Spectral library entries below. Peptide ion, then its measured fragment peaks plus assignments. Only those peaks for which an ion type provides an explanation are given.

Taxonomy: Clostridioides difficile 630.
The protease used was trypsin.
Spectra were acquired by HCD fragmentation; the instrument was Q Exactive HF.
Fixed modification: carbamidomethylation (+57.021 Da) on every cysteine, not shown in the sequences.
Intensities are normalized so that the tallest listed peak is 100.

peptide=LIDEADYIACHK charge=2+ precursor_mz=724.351
[110.071, 5.3] [H immonium] / [129.102, 19.3] [y1-H2O] / [130.086, 2.7] [y1-NH3] / [133.044, 2.6] [C(cam) immonium] /
[136.076, 19.1] [Y immonium] / [147.112, 4.2] [y1] / [199.181, 100.0] [a2] / [217.082, 11.3] [internal DE-CO] /
[227.175, 14.9] [b2] / [229.119, 5.0] [internal ID] / [245.077, 19.6] [internal DE] / [266.160, 11.3] [y2-H2O] /
[284.173, 23.3] [y2] / [298.099, 4.7] [internal CH] / [316.114, 19.5] [internal DEA] / [342.202, 17.6] [b3] /
[350.136, 3.8] [internal ADY] / [358.159, 4.3] [internal IDE] / [369.133, 9.4] [internal ACH] / [431.141, 5.8] [internal DEAD] /
[444.202, 24.3] [y3] / [515.240, 41.9] [y4] / [628.318, 18.2] [y5] / [791.387, 26.9] [y6] /
[906.412, 24.5] [y7] / [977.456, 24.5] [y8] / [1106.486, 10.5] [y9] / [1221.522, 55.7] [y10]
Confidence: confident, 99%